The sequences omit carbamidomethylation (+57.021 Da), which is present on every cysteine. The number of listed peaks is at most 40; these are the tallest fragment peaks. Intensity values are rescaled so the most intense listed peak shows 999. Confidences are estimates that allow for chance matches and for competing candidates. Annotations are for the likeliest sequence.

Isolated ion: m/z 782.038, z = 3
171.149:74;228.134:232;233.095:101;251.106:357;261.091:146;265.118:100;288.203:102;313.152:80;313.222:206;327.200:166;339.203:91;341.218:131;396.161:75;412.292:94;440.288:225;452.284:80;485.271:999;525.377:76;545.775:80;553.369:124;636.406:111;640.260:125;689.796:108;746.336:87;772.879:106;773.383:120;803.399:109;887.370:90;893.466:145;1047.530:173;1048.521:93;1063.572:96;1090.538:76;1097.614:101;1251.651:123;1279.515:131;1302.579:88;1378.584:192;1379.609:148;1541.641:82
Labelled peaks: 251.106 (y2), 228.134 (b3), 341.218 (b4), 440.288 (b5), 553.369 (b6), 233.095 (y2-18), 396.161 (y3-18), 887.370 (y15-18(2+)), 313.222 (a4), 412.292 (a5), 525.377 (a6), 327.200 (internal-GGIV)
Hits: {"LGGIVLPNDGQCHLENNVYTM": "90%"}
Calculated monoisotopic mass: 2343.0988 Da
Intensity explained: 32%
Cleavages seen: 5 of 20
From protein: Integrin beta (Itgb1, G3HZ55)
Protein positions: 290-310
Species: Cricetulus griseus
Precursor neutral mass: 2343.092 Da

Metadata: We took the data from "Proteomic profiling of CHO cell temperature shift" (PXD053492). The biological source of the sample is Cricetulus griseus. Sample details: strain: CHO-K1 (monoclonal antibody producing); material: cells; medium: SFM-II; treatment: 37 °C (no shift). The proteins had been digested by trypsin. Spectra from Orbitrap Eclipse, fragmentation method HCD.